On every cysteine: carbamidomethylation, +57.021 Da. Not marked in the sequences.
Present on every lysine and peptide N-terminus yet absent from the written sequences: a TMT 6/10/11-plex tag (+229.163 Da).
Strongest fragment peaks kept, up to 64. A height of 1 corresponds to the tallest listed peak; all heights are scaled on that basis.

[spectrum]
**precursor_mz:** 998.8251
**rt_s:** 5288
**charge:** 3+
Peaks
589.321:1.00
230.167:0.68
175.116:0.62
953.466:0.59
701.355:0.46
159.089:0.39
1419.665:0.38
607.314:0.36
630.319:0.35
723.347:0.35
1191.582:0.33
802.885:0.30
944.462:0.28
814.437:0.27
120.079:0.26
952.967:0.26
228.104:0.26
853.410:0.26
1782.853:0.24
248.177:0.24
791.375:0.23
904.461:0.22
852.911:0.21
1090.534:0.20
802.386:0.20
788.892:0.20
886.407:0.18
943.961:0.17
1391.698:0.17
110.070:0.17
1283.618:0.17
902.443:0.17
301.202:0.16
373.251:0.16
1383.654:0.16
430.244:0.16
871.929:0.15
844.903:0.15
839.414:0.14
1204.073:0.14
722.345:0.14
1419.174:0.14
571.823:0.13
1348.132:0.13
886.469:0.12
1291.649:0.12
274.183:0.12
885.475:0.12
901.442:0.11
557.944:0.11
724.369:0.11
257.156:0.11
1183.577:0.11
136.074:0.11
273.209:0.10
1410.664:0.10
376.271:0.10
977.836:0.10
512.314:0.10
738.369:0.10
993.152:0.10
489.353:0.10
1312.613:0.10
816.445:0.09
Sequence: AEAEALARGDNFETVTWLSDSEVVR (99%)
Mods: only the fixed ones
Molecular formula: C127[13C]4H205N34[15N]O45
Theoretical neutral mass: 2993.4933 Da
Precursor mass error: -13.3 ppm
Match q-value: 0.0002
Protein match: Acyl-coenzyme A thioesterase MBLAC2 (Mblac2, Q8BL86)
Residues: 103-127
Order not shown by the fragments: A3-E4, R8-D10, N11-E13, S19-D20, S21-E22
Matched peaks:
120.079 immonium F
159.089 immonium W
175.116 y1
230.167 whole tag
257.156 y2-NH3
273.209 a1
274.183 y2
301.202 b1
373.251 y3
430.244 b2
589.321 y5
607.314 b10^2
630.319 b4
701.355 b5
791.375 y7
802.386 b13^2
802.885 b13^2 iso1
814.437 b6
852.911 b14^2
853.410 b14^2 iso1
885.475 b7
902.443 b15^2
904.461 y8
943.961 b16-H2O^2
944.462 b16-NH3^2
952.967 b16^2
993.152 precursor-NH3^3
1090.534 y9
1191.582 y10
1391.698 y12
1410.664 b24^2

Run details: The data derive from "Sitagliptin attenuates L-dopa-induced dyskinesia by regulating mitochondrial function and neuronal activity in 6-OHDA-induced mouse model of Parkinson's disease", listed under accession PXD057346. Species: Mus musculus. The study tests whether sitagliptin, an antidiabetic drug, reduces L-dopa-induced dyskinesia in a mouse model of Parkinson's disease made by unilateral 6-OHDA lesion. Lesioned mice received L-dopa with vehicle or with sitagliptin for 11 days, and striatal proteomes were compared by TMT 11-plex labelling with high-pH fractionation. Recorded for this sample: run type: fraction series; material: striatum; mixed conditions: vehicle + L-dopa and sitagliptin + L-dopa; fraction: fraction 09. The digest was prepared with trypsin. Spectra were acquired by HCD fragmentation; the instrument was Orbitrap Exploris 240.